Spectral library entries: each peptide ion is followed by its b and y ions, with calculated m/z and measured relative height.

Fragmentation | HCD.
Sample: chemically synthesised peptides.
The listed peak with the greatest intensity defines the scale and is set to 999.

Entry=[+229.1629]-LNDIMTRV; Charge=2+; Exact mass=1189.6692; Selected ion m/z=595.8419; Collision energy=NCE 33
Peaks
peak(118.086, 20) [y1+]
peak(274.187, 40) [y2+]
peak(343.254, 160) [b1+]
peak(375.235, 20) [y3+]
peak(457.297, 60) [b2+]
peak(506.276, 40) [y4+]
peak(537.302, 270) [b7++]
peak(572.324, 999) [b3+]
peak(619.360, 699) [y5+]
peak(685.408, 280) [b4+]
peak(734.387, 40) [y6+]
peak(816.449, 140) [b5+]
peak(848.429, 110) [y7+]
peak(917.496, 60) [b6+]

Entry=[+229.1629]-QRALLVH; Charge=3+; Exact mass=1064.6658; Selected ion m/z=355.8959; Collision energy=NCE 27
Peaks
peak(156.077, 999) [y1+]
peak(255.145, 70) [y2+]
peak(257.669, 80) [b2++]
peak(293.187, 40) [b3++]
peak(349.729, 220) [b4++]
peak(358.229, 30) [b1+]
peak(368.229, 50) [y3+]
peak(406.271, 859) [b5++]
peak(455.805, 729) [b6++]
peak(481.313, 20) [y4+]
peak(552.350, 10) [y5+]
peak(698.451, 40) [b4+]
peak(811.535, 180) [b5+]

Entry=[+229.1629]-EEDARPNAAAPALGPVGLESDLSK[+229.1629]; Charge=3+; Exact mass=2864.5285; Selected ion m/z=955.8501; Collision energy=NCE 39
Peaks
peak(359.213, 190) [b1+]
peak(376.276, 679) [y1+]
peak(415.714, 110) [b5++]
peak(463.308, 869) [y2+]
peak(464.240, 20) [b6++]
peak(488.255, 130) [b2+]
peak(521.262, 60) [b7++]
peak(556.780, 70) [b8++]
peak(576.392, 979) [y3+]
peak(592.299, 290) [b9++]
peak(603.282, 999) [b3+]
peak(627.817, 490) [b10++]
peak(637.364, 60) [y10++]
peak(665.874, 30) [y11++]
peak(674.319, 70) [b4+]
peak(676.344, 430) [b11++]
peak(691.419, 270) [y4+]
peak(711.862, 849) [b12++]
peak(768.404, 360) [b13++]
peak(778.451, 639) [y5+]
peak(796.915, 689) [b14++]
peak(806.461, 50) [y14++]
peak(830.421, 130) [b5+]
peak(845.442, 120) [b15++]
peak(894.976, 180) [b16++]
peak(907.493, 480) [y6+]
peak(923.486, 220) [b17++]
peak(980.029, 30) [b18++]
peak(1020.577, 180) [y7+]
peak(1041.516, 20) [b7+]
peak(1044.550, 50) [b19++]
peak(1077.599, 529) [y8+]
peak(1112.553, 20) [b8+]
peak(1132.134, 200) [y21++]
peak(1145.579, 90) [b21++]
peak(1176.667, 110) [y9+]
peak(1183.590, 90) [b9+]
peak(1254.628, 210) [b10+]
peak(1273.720, 180) [y10+]
peak(1330.742, 230) [y11+]
peak(1351.680, 30) [b11+]
peak(1422.718, 80) [b12+]
peak(1443.826, 40) [y12+]
peak(1514.863, 20) [y13+]
peak(1535.802, 70) [b13+]
peak(1592.823, 120) [b14+]
peak(1611.916, 60) [y14+]

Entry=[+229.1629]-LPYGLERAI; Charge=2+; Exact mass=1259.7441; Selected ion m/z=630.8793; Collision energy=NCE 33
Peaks
peak(132.102, 20) [y1+]
peak(203.139, 40) [y2+]
peak(343.254, 999) [b1+]
peak(359.240, 110) [y3+]
peak(440.307, 20) [b2+]
peak(459.756, 50) [y8++]
peak(529.813, 240) [b7++]
peak(565.332, 70) [b8++]
peak(601.367, 30) [y5+]
peak(603.370, 50) [b3+]
peak(658.388, 40) [y6+]
peak(660.392, 70) [b4+]
peak(773.476, 70) [b5+]
peak(821.452, 20) [y7+]
peak(902.518, 60) [b6+]
peak(918.504, 629) [y8+]

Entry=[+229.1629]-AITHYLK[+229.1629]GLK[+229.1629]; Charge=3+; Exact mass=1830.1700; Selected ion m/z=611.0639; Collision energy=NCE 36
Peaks
peak(301.207, 889) [b1+]
peak(326.703, 250) [b4++]
peak(376.276, 739) [y1+]
peak(408.234, 100) [b5++]
peak(414.291, 689) [b2+]
peak(452.323, 350) [y4++]
peak(489.360, 200) [y2+]
peak(508.865, 470) [y5++]
peak(515.339, 719) [b3+]
peak(546.381, 999) [y3+]
peak(590.397, 799) [y6++]
peak(643.405, 629) [b7++]
peak(652.398, 589) [b4+]
peak(658.926, 619) [y7++]
peak(671.916, 210) [b8++]
peak(709.450, 819) [y8++]
peak(728.458, 270) [b9++]
peak(765.992, 480) [y9++]
peak(815.461, 470) [b5+]
peak(903.639, 270) [y4+]
peak(928.545, 230) [b6+]
peak(1016.723, 290) [y5+]
peak(1179.786, 220) [y6+]
peak(1316.845, 60) [y7+]

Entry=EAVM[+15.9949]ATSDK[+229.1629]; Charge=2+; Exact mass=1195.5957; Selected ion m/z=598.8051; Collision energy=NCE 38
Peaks
peak(201.087, 410) [b2+]
peak(300.155, 240) [b3+]
peak(376.276, 719) [y1+]
peak(447.191, 80) [b4+]
peak(491.303, 280) [y2+]
peak(578.335, 919) [y3+]
peak(679.382, 999) [y4+]
peak(750.419, 879) [y5+]
peak(897.455, 180) [y6+]

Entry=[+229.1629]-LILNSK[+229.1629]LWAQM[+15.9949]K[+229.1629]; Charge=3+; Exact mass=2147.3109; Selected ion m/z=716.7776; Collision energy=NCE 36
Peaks
peak(343.254, 909) [b1+]
peak(376.276, 430) [y1+]
peak(456.338, 659) [b2+]
peak(523.311, 100) [y2+]
peak(564.381, 819) [b6++]
peak(569.422, 350) [b3+]
peak(620.923, 999) [b7++]
peak(651.370, 130) [y3+]
peak(683.465, 210) [b4+]
peak(713.963, 769) [b8++]
peak(722.407, 210) [y4+]
peak(733.434, 50) [y8++]
peak(749.482, 669) [b9++]
peak(770.497, 130) [b5+]
peak(790.455, 100) [y9++]
peak(813.511, 519) [b10++]
peak(846.997, 180) [y10++]
peak(887.029, 80) [b11++]
peak(903.539, 200) [y11++]
peak(908.486, 160) [y5+]
peak(1021.570, 90) [y6+]
peak(1127.755, 80) [b6+]
peak(1240.839, 100) [b7+]
peak(1426.919, 50) [b8+]
peak(1497.956, 50) [b9+]
peak(1626.014, 30) [b10+]
peak(1773.050, 110) [b11+]

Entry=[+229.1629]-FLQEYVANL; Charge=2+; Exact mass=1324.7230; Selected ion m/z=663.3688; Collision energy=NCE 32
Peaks
peak(132.102, 30) [y1+]
peak(246.145, 220) [y2+]
peak(317.182, 70) [y3+]
peak(377.239, 50) [b1+]
peak(490.323, 120) [b2+]
peak(618.381, 180) [b3+]
peak(747.424, 999) [b4+]
peak(910.487, 879) [b5+]
peak(1009.556, 330) [b6+]
peak(1080.593, 190) [b7+]
peak(1194.636, 30) [b8+]

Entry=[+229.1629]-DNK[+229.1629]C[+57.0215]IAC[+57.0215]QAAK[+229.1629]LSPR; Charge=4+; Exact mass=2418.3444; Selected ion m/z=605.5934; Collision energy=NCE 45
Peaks
peak(175.119, 919) [y1+]
peak(272.172, 300) [y2+]
peak(345.197, 999) [b1+]
peak(359.204, 180) [y3+]
peak(408.753, 310) [b3++]
peak(450.795, 50) [y6++]
peak(459.240, 150) [b2+]
peak(472.288, 150) [y4+]
peak(486.314, 40) [y7++]
peak(488.768, 509) [b4++]
peak(545.310, 300) [b5++]
peak(550.343, 40) [y8++]
peak(580.829, 280) [b6++]
peak(630.358, 50) [y9++]
peak(650.029, 60) [b11+++]
peak(660.844, 100) [b7++]
peak(665.877, 70) [y10++]
peak(692.392, 40) [y14+++]
peak(722.419, 30) [y11++]
peak(724.873, 90) [b8++]
peak(749.085, 30) [b14+++]
peak(760.392, 60) [b9++]
peak(795.910, 40) [b10++]
peak(802.434, 30) [y12++]
peak(816.498, 40) [b3+]
peak(900.583, 40) [y6+]
peak(971.620, 40) [y7+]
peak(976.529, 40) [b4+]
peak(1089.613, 30) [b5+]
peak(1099.678, 30) [y8+]
peak(1259.709, 40) [y9+]
peak(1330.746, 60) [y10+]

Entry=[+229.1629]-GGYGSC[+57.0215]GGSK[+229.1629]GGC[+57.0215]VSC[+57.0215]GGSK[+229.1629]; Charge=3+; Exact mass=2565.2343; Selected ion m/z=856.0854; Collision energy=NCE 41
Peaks
peak(287.192, 190) [b1+]
peak(344.213, 340) [b2+]
peak(376.276, 480) [y1+]
peak(463.308, 280) [y2+]
peak(507.276, 370) [b3+]
peak(520.329, 260) [y3+]
peak(564.298, 120) [b4+]
peak(577.351, 609) [y4+]
peak(651.330, 210) [b5+]
peak(685.350, 120) [b10++]
peak(713.861, 120) [b11++]
peak(737.381, 440) [y5+]
peak(742.372, 110) [b12++]
peak(777.910, 200) [y11++]
peak(811.361, 320) [b6+]
peak(822.387, 539) [b13++]
peak(824.413, 999) [y6+]
peak(868.382, 230) [b7+]
peak(871.921, 140) [b14++]
peak(878.448, 200) [y14++]
peak(915.437, 140) [b15++]
peak(923.482, 350) [y7+]
peak(925.404, 230) [b8+]
peak(958.463, 160) [y15++]
peak(1012.436, 280) [b9+]
peak(1023.963, 130) [b17++]
peak(1030.490, 270) [y17++]
peak(1052.474, 150) [b18++]
peak(1140.534, 360) [y9+]
peak(1197.555, 679) [y10+]

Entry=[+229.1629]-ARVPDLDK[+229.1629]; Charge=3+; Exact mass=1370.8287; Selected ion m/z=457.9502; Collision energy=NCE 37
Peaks
peak(229.158, 350) [b2++]
peak(278.692, 50) [b3++]
peak(301.207, 40) [b1+]
peak(327.218, 20) [b4++]
peak(376.276, 639) [y1+]
peak(384.732, 999) [b5++]
peak(408.737, 70) [y5++]
peak(441.274, 90) [b6++]
peak(457.308, 70) [b2+]
peak(491.303, 460) [y2+]
peak(498.787, 340) [b7++]
peak(536.322, 20) [y7++]
peak(604.387, 569) [y3+]
peak(719.414, 180) [y4+]
peak(768.457, 80) [b5+]
peak(816.466, 210) [y5+]
peak(881.541, 10) [b6+]
peak(915.535, 30) [y6+]
peak(996.568, 40) [b7+]

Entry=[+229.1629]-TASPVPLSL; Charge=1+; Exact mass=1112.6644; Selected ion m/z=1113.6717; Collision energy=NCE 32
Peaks
peak(219.134, 30) [y2+]
peak(331.218, 180) [b1+]
peak(332.218, 20) [y3+]
peak(402.255, 320) [b2+]
peak(429.271, 360) [y4+]
peak(489.287, 729) [b3+]
peak(528.339, 10) [y5+]
peak(586.340, 70) [b4+]
peak(625.392, 50) [y6+]
peak(685.408, 999) [b5+]
peak(712.424, 20) [y7+]
peak(782.461, 20) [b6+]
peak(895.545, 100) [b7+]
peak(982.577, 60) [b8+]

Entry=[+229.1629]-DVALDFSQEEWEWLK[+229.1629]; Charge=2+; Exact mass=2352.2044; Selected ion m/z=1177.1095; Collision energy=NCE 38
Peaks
peak(345.197, 879) [b1+]
peak(376.276, 809) [y1+]
peak(444.266, 549) [b2+]
peak(489.360, 410) [y2+]
peak(515.303, 749) [b3+]
peak(628.387, 330) [b4+]
peak(675.439, 529) [y3+]
peak(743.414, 999) [b5+]
peak(804.482, 200) [y4+]
peak(890.482, 200) [b6+]
peak(977.514, 120) [b7+]
peak(990.561, 180) [y5+]
peak(1105.573, 60) [b8+]
peak(1119.604, 90) [y6+]
peak(1234.615, 110) [b9+]
peak(1248.646, 50) [y7+]
peak(1363.658, 120) [b10+]
peak(1376.705, 20) [y8+]
peak(1463.737, 50) [y9+]
peak(1549.737, 30) [b11+]
peak(1610.805, 40) [y10+]
peak(1678.780, 40) [b12+]
peak(1725.832, 20) [y11+]